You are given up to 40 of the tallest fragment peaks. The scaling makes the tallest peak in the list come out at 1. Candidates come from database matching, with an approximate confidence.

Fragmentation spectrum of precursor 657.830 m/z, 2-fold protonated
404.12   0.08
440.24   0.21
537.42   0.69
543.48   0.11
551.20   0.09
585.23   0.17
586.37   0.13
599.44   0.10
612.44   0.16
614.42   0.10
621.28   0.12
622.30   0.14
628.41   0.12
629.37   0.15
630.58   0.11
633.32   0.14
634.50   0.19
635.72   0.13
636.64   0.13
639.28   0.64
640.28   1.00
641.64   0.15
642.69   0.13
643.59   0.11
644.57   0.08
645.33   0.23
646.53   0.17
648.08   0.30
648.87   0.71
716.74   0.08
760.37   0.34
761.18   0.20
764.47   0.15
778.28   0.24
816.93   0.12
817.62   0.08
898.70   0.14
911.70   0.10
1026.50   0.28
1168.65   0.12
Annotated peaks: {"440.24": "y4+", "537.42": "y5+ +P", "764.47": "y7+ +IN", "1026.50": "y9+ +DF", "404.12": "b3+ +C[+57.0215]QD", "551.20": "b4+ +F", "778.28": "b6+ +IN", "1168.65": "b10+", "633.32": "y6-H2O+", "760.37": "b6-H2O+", "648.87": "precursor-H2O++", "761.18": "b6-H2O+ iso1"}
Top hit: C[+57.0215]QDFINPPPVK, 99%
Mods: carbamidomethylation on C1
Elemental formula: C59H91N15O17S
Matched intensity: 39%
Bonds covered: 6 of 10
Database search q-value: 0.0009
Protein match: Auxilin-like clathrin uncoating factor SWA2 (SWA2, Q06677)
Organism: Saccharomyces cerevisiae
Observed mass: 1313.645 Da

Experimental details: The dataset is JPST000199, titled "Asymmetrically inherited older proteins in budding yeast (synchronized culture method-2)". Sample species: Saccharomyces cerevisiae. Recorded for this sample: run type: fraction series; material: mother cells; time: one synchronized cell cycle from virgin G1 cells; fraction: 8. Peptides were produced with trypsin as the protease. Data acquired on LTQ Orbitrap. Expect fragment mass errors of up to 0.5 m/z.